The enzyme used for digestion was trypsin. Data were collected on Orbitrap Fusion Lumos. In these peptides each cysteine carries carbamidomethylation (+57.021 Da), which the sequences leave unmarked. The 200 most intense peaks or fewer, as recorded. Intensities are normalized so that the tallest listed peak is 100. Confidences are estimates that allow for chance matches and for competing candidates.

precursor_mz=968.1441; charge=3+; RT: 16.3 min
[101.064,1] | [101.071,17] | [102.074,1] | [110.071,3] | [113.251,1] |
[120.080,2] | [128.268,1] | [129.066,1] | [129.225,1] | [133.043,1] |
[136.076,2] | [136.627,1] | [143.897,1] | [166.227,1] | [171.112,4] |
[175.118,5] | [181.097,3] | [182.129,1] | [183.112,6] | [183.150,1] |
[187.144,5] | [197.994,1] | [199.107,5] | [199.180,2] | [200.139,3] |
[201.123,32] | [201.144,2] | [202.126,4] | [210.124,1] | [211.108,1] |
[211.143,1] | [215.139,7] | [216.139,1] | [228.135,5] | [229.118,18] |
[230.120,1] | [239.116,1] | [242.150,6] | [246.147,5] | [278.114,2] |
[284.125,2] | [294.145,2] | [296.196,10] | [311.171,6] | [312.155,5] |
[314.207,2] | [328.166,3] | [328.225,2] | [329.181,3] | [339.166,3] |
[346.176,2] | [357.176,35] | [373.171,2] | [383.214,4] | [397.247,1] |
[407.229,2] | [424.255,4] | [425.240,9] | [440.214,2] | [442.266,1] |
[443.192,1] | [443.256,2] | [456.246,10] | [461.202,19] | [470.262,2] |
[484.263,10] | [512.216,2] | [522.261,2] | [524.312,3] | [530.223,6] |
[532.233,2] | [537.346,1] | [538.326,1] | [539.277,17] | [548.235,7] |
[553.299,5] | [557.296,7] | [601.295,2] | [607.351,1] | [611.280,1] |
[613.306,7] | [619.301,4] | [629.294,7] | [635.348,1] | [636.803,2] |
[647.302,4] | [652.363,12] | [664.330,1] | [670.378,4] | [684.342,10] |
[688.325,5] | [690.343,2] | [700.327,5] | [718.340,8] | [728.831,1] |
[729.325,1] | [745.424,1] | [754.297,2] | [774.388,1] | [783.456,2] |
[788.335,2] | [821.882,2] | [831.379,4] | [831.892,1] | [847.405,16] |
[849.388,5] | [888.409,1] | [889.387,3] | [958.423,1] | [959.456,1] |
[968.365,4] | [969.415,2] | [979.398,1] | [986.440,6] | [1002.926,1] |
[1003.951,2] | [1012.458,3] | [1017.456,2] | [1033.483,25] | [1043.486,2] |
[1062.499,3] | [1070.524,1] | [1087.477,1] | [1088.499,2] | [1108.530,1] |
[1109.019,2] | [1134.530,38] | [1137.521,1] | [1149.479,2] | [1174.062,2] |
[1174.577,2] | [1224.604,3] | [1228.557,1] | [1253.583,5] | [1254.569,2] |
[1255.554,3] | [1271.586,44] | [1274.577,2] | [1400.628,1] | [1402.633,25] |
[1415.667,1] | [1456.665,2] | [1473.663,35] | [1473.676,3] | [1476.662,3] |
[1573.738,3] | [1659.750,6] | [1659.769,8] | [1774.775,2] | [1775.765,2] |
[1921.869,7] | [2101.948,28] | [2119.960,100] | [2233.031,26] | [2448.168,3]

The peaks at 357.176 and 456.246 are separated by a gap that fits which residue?
The residue mass of valine (V) is 99.068, which matches the gap of 99.070.

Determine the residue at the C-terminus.
It is arginine (R).

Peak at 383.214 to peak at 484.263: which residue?
The spacing of 101.049 matches threonine (T), whose residue mass is 101.048.

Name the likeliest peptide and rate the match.
DLQVTLIPTFDSVAMHTWYAETHAR - very high, 99%

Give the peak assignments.
y1: 175.118
y3: 383.214
y4: 484.263
y5: 613.306
y6: 684.342
y7: 847.405
y8: 1033.483
y9: 1134.530
y10: 1271.586
y11: 1402.633
y12: 1473.663
y14: 1659.769
y15: 1774.775
y16: 1921.869
y18: 2119.960
y19: 2233.031
b2: 229.118
b3: 357.176
b4: 456.246
b5: 557.296
b6: 670.378
b7: 783.456
y10-H2O: 1253.583
y10-NH3: 1254.569
y12-NH3(2+): 728.831
y14-NH3(2+): 821.882
y18-H2O: 2101.948
b2-H2O: 211.108
b3-H2O: 339.166
b5-H2O: 539.277
b6-H2O: 652.363
a2: 201.123
a3: 329.181
int. VA: 171.112
int. PT-H2O: 181.097
int. IP-CO: 183.150
int. TL-CO: 187.144
int. PT: 199.107
int. QV-CO: 200.139
int. IP: 211.143
int. TL: 215.139
int. QV: 228.135
int. LQ: 242.150
int. VTL-H2O: 296.196
int. VTL: 314.207
int. PTF-H2O: 328.166
int. TLI: 328.225
int. PTF: 346.176
int. DSVA: 373.171
int. LQVT: 442.266
int. PTFD: 461.202
int. PTFDS: 548.235
int. PTFDSV: 647.302
Imm-Q: 101.071
Imm-H: 110.071
Imm-F: 120.080
Imm-Y: 136.076
Imm-Q 13C: 102.074
a2 13C: 202.126
b2 13C: 230.120
y15 13C: 1775.765

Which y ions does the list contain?
y1, y3, y4, y5, y6, y7, y8, y9, y10, y11, y12, y14, y15, y16, y18 and y19.

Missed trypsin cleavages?
Missed cleavages: none.

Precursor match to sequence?
From the calculated m/z, 968.1446, an error of -0.5 ppm follows.

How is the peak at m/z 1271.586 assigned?
m/z 1271.586 represents y10, namely the last 10 residues (HTWYAETHAR), charge 1+.